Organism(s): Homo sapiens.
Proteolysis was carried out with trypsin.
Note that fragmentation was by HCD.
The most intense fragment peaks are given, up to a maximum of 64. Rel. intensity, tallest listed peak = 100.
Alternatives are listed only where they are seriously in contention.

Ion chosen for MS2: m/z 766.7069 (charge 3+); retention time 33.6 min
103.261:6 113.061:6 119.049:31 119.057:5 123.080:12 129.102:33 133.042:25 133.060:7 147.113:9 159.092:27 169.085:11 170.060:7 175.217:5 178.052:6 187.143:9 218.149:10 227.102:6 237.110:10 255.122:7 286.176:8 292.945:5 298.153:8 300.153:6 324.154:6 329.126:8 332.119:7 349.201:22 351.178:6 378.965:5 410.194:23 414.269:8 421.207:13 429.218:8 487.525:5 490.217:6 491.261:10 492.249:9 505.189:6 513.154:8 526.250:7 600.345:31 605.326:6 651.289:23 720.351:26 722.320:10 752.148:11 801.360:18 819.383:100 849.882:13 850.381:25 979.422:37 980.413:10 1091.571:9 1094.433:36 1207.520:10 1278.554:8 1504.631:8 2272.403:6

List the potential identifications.
WKTLAPPPEALDC(+57.02)PAC(+57.02)C(+57.02)LAK
How sure: very high, 99%

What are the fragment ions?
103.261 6 ?
113.061 6 ?
119.049 31 ?
119.057 5 ?
123.080 12 ?
129.102 33 y1-H2O
133.042 25 Imm-C(cam)
133.060 7 ?
147.113 9 y1
159.092 27 Imm-W
169.085 11 ?
170.060 7 ?
175.217 5 ?
178.052 6 ?
187.143 9 ?
218.149 10 y2
227.102 6 int PE
237.110 10 ?
255.122 7 ?
286.176 8 int TLA
292.945 5 ?
298.153 8 b2-NH3
300.153 6 int ALD
324.154 6 int PPE
329.126 8 int C(+57.02)PA
332.119 7 ?
349.201 22 b6++
351.178 6 ?
378.965 5 ?
410.194 23 y7++
414.269 8 int KTLA
421.207 13 int PPPE
429.218 8 ?
487.525 5 ?
490.217 6 y8++
491.261 10 y4
492.249 9 ?
505.189 6 int AC(+57.02)C(+57.02)L
513.154 8 ?
526.250 7 int PEALD
600.345 31 b5
605.326 6 int PPPEAL
651.289 23 y5
720.351 26 ?
722.320 10 y6
752.148 11 ?
801.360 18 y14++
819.383 100 y7
849.882 13 y15++
850.381 25 y15++ 13C
979.422 37 y8
980.413 10 ?
1091.571 9 b10
1094.433 36 y9
1207.520 10 y10
1278.554 8 y11
1504.631 8 y13
2272.403 6 ?